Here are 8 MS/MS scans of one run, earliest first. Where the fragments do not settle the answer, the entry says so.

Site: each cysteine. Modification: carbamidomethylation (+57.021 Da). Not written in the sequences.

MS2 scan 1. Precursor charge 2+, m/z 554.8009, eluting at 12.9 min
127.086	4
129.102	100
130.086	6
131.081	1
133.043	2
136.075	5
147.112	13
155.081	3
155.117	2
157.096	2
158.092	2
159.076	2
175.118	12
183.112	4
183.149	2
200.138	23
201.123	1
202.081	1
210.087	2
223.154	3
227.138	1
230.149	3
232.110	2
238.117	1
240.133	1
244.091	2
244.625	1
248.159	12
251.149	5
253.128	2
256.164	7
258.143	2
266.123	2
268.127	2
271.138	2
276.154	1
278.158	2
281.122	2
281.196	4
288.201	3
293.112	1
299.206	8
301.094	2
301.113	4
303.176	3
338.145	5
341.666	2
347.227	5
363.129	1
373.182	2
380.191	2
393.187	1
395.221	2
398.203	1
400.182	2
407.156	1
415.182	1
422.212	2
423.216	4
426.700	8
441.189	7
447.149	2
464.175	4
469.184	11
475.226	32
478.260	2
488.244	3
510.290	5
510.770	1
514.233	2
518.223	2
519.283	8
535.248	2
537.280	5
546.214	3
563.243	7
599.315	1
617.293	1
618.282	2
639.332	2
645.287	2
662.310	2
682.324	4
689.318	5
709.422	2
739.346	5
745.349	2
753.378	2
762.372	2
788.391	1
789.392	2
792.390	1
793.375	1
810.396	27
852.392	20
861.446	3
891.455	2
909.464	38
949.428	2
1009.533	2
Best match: VKAGNEYVTK
Estimated probability: 0.75
Observed mass: 1107.587 Da
Peak labels:
147.11,y1
248.16,y2
347.23,y3
510.29,y4
639.33,y5
753.38,y6
810.40,y7
1009.53,y9
299.21,b3
599.32,b6
762.37,b7
861.45,b8
129.10,y1-H2O
130.09,y1-NH3
230.15,y2-H2O
792.39,y7-H2O
793.38,y7-NH3
281.20,b3-H2O
745.35,b7-NH3
373.18,b7-NH3++
136.08,immonium Y

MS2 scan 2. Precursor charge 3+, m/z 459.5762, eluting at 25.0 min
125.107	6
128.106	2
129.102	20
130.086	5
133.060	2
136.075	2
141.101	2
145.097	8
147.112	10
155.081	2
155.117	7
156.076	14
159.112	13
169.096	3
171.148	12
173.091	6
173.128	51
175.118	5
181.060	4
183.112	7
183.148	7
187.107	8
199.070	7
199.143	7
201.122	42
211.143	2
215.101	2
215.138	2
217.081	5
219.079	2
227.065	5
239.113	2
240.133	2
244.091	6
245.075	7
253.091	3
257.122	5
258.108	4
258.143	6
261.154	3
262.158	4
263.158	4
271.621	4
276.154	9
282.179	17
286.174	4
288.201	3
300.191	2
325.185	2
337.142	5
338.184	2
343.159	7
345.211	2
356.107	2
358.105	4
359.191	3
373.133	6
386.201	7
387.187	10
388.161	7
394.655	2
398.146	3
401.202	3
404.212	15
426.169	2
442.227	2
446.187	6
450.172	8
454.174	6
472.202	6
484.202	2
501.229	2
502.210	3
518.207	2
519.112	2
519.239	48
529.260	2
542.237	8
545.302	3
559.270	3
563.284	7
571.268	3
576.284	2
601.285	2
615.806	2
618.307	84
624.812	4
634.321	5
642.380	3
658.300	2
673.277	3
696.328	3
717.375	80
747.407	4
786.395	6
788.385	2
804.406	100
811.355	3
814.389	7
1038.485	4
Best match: KPLNIDHLSD[Dehydrated]DK
Estimated probability: 0.15
Other candidates: KPLNIDHLSDD[Dehydrated]K (0.15); KPLNIDHLS[Dehydrated]DDK (0.05)
Observed mass: 1375.707 Da
Peak labels (best match):
147.11,y1
446.19,y4
559.27,y5
696.33,y6
811.36,y7
1038.49,y9
576.28,y10++
624.81,y11++
615.81,b11++
129.10,y1-H2O
130.09,y1-NH3

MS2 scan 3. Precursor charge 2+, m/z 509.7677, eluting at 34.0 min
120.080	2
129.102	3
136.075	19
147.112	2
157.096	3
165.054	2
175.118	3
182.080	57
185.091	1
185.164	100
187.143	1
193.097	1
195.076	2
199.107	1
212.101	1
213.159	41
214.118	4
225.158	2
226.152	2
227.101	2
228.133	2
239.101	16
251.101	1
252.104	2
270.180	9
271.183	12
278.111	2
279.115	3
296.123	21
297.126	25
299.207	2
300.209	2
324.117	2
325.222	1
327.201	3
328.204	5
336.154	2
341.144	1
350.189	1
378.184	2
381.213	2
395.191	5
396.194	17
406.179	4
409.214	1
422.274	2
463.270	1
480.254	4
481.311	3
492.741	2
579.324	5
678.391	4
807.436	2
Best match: NPEVVAAYR
Estimated probability: 0.90
Modifications: none
Precursor error: -3.4 ppm
Share of listed intensity explained: 11%
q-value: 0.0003
Observed mass: 1017.521 Da
Peptide ends: one end was not made by the enzyme
Peak labels:
175.12,y1
409.21,y3
480.25,y4
579.32,y5
678.39,y6
807.44,y7
212.10,b2
341.14,b3
195.08,b2-NH3
324.12,b3-NH3
136.08,immonium Y

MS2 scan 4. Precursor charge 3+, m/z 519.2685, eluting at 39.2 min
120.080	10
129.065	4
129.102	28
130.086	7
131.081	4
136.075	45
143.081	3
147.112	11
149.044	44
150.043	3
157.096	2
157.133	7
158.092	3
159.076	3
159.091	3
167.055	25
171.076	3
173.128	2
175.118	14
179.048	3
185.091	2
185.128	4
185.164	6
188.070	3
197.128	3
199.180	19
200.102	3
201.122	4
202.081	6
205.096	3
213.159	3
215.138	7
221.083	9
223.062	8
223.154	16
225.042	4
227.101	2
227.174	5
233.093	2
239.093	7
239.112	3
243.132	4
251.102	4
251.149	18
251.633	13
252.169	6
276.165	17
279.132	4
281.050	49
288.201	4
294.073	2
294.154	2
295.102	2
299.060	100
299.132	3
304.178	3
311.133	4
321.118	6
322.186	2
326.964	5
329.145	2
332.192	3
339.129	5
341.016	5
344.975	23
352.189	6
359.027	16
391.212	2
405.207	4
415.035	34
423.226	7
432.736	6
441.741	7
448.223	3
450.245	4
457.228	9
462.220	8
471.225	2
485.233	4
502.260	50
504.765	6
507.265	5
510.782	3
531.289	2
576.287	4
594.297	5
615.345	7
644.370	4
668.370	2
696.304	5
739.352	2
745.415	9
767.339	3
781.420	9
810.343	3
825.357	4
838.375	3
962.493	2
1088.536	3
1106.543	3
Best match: HLAQGSYT[Dehydrated]TLPETR
Estimated probability: 0.45
Other candidates: HLAQGSYTT[Dehydrated]LPETR (0.45)
Observed mass: 1554.784 Da
Peak labels (best match):
175.12,y1
276.17,y2
405.21,y3
502.26,y4
251.63,y4++
615.35,y5
962.49,y8
1106.54,y10
251.15,b2
322.19,b3
450.25,b4
507.27,b5
594.30,b6
471.23,b9++
576.29,b11++
158.09,y1-NH3
485.23,y4-NH3
781.42,y7-H2O
391.21,y7-H2O++
1088.54,y10-H2O
304.18,b3-H2O
739.35,b7-H2O
462.22,b9-H2O++
223.15,a2
136.08,immonium Y

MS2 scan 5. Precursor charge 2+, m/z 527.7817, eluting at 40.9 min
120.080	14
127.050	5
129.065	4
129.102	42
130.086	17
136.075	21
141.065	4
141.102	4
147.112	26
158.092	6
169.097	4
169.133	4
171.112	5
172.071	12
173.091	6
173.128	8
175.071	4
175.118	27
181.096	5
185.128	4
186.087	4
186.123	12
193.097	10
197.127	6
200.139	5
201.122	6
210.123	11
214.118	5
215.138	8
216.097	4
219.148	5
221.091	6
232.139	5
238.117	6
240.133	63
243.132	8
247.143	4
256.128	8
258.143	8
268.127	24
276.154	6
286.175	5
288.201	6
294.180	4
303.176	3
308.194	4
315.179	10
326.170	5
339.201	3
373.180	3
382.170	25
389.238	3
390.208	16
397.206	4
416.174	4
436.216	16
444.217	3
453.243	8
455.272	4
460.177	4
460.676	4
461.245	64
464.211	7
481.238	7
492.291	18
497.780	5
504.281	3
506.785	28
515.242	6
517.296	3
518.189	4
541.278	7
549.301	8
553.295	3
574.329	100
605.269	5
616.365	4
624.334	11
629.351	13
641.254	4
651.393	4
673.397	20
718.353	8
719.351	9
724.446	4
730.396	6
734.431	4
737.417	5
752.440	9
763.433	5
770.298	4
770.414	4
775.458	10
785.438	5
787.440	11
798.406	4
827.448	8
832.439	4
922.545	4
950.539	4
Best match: N[Ammonia-loss]GINVIASQR
Estimated probability: 0.45
Other candidates: NGIN[Ammonia-loss]VIASQR (0.05)
Observed mass: 1053.549 Da
Peak labels (best match):
175.12,y1
303.18,y2
390.21,y3
461.25,y4
574.33,y5
673.40,y6
787.44,y7
268.13,b3
382.17,b4
481.24,b5
158.09,y1-NH3
373.18,y3-NH3
444.22,y4-NH3
770.41,y7-NH3
464.21,b5-NH3
127.05,a2
240.13,a3
453.24,a5

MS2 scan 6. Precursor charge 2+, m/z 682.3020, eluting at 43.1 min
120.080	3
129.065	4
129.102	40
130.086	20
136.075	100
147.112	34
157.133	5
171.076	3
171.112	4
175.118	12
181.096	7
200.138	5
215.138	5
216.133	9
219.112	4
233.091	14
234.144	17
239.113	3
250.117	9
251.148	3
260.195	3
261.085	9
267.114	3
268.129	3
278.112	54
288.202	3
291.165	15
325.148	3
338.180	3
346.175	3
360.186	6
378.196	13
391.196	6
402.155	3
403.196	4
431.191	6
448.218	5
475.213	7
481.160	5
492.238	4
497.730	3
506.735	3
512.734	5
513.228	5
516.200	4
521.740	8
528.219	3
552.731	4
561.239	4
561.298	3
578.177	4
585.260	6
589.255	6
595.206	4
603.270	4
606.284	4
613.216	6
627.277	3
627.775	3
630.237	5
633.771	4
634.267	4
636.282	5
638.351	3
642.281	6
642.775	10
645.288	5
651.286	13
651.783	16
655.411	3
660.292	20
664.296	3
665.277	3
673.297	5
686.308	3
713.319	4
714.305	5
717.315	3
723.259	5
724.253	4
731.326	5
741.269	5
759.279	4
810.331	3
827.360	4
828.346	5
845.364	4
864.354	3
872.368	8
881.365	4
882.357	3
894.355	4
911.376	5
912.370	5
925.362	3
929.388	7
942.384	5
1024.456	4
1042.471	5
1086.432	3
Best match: YNLTLENNSGSK and an aluminium ion in place of three protons (+23.958 Da), position not fixed by the fragments
Estimated probability: 0.90
Observed mass: 1362.589 Da
Peak labels:
147.11,y1
234.14,y2
291.17,y3
378.20,y4
606.28,y6
759.28,y7
278.11,b2
391.20,b3
492.24,b4
872.37,b7
129.10,y1-H2O
130.09,y1-NH3
216.13,y2-H2O
360.19,y4-H2O
589.26,y6-NH3
741.27,y7-H2O
261.09,b2-NH3
475.21,b4-NH3
250.12,a2
673.30,prec-H2O++
215.14,int. LT
136.08,immonium Y

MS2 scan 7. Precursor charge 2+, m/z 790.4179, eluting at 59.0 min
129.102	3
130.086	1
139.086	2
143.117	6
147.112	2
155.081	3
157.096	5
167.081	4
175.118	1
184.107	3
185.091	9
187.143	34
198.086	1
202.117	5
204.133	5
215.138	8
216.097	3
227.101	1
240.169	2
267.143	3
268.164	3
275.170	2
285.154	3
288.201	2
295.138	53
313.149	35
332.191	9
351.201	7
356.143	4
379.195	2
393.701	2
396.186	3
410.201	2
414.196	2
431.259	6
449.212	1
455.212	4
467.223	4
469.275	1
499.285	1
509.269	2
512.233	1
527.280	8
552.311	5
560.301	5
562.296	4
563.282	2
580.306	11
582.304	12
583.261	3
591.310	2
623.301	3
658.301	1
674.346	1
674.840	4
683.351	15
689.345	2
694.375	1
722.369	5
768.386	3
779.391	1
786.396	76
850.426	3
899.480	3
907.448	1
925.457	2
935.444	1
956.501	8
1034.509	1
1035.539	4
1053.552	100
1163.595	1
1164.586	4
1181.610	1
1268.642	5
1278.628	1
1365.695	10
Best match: TIPSQPGIPEEVGAGK
Estimated probability: 0.99
Modifications: none
Precursor error: -2.6 ppm
Share of listed intensity explained: 87%
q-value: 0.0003
Observed mass: 1578.821 Da
Peptide ends: one end was not made by the enzyme
Peak labels:
147.11,y1
204.13,y2
275.17,y3
332.19,y4
431.26,y5
560.30,y6
689.35,y7
786.40,y8
393.70,y8++
899.48,y9
956.50,y10
1053.55,y11
1181.61,y12
591.31,y12++
1268.64,y13
1365.70,y14
683.35,y14++
215.14,b2
527.28,b5
129.10,y1-H2O
130.09,y1-NH3
768.39,y8-H2O
1035.54,y11-H2O
1163.60,y12-H2O
1164.59,y12-NH3
582.30,y12-H2O++
674.35,y14-H2O++
674.84,y14-NH3++
509.27,b5-H2O
187.14,a2
499.29,a5
155.08,int. PG
157.10,int. VG
167.08,int. PS-H2O
185.09,int. PS
198.09,int. SQ-H2O
216.10,int. SQ
227.10,int. PE
268.16,int. PGI
285.15,int. VGAG
295.14,int. PSQ-H2O
313.15,int. PSQ
356.14,int. PEE
410.20,int. PSQP
455.21,int. PEEV
467.22,int. PSQPG
512.23,int. PEEVG
580.31,int. PSQPGI
623.30,int. PGIPEE

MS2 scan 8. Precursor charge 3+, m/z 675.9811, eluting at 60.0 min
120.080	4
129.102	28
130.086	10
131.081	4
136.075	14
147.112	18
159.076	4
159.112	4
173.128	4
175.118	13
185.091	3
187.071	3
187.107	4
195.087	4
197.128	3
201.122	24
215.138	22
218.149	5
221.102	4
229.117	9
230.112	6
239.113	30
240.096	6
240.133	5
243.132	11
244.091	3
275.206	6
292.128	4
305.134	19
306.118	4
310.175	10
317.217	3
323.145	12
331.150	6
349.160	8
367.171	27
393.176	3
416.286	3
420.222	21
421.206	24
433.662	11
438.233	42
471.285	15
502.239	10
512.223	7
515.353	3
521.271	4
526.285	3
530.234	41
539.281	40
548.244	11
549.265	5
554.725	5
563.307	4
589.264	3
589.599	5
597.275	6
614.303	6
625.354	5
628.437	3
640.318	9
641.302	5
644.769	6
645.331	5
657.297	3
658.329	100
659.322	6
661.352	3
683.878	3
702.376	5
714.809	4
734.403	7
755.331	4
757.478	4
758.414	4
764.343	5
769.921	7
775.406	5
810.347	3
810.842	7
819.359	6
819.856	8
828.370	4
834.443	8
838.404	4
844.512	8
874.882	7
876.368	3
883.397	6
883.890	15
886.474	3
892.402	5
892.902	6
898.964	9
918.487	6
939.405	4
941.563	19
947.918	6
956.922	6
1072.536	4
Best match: LEQQVDDLEGSLEQEKK, carrying a potassium ion in place of a proton (+37.956 Da) at an undetermined site
Estimated probability: 0.90
Observed mass: 2024.921 Da
Peak labels:
147.11,y1
275.21,y2
661.35,y5
918.49,y8
657.30,y11++
714.81,y12++
764.34,y13++
828.37,y14++
892.40,y15++
956.92,y16++
243.13,b2
129.10,y1-H2O
130.09,y1-NH3
755.33,y13-H2O++
819.36,y14-H2O++
819.86,y14-NH3++
883.40,y15-H2O++
883.89,y15-NH3++
947.92,y16-H2O++
215.14,a2
892.90,y15++ iso1

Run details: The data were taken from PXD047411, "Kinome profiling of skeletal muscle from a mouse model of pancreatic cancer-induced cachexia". Sample: Mus musculus. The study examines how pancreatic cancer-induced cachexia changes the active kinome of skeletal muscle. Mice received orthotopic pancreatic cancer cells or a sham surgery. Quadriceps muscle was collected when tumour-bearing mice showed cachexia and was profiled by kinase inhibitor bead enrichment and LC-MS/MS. Conditions of this sample: strain: C57BL/6J; material: quadriceps muscle; extract: multiplexed kinase inhibitor bead enrichment. Digestion enzyme: trypsin. The instrument was Q Exactive HF, and the fragmentation method was HCD.